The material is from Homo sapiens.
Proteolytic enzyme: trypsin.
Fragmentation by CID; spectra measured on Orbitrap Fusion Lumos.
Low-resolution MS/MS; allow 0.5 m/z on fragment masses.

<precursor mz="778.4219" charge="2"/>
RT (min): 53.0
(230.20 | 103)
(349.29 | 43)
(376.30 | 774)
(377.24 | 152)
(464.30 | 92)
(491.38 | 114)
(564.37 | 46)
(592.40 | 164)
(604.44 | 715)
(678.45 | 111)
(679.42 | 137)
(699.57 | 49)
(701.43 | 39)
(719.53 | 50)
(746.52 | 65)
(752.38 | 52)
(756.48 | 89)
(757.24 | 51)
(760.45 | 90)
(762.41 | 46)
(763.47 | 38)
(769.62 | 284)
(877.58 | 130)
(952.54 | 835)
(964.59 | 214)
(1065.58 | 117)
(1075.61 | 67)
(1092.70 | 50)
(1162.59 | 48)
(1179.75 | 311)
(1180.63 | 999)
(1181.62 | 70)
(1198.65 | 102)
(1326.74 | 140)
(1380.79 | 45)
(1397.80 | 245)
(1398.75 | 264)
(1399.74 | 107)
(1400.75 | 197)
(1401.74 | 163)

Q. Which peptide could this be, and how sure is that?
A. (+229.16)-FSQSTGDIDK(+229.16)
Reliability: 0.99

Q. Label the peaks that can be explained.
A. 1180.63 (b9), 952.54 (b7), 376.30 (y1), 604.44 (y3), 1179.75 (y9), 769.62 (prec-H2O²⁺), 964.59 (y7), 592.40 (b3), 377.24 (b1), 679.42 (b4), 877.58 (y6), 1065.58 (b8), 491.38 (y2), 464.30 (b2), 1181.62 (b9 iso1), 1075.61 (y8-NH3), 752.38 (a5), 1092.70 (y8), 719.53 (y4), 564.37 (a3), 762.41 (b5-H2O), 349.29 (a1), 701.43 (y4-H2O)

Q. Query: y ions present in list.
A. y1, y2, y3, y4, y6, y7, y8 and y9.

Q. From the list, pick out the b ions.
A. b1, b2, b3, b4, b7, b8 and b9.

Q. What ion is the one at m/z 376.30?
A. The identity of the m/z 376.30 peak is y1: the last residue (K), charge 1+.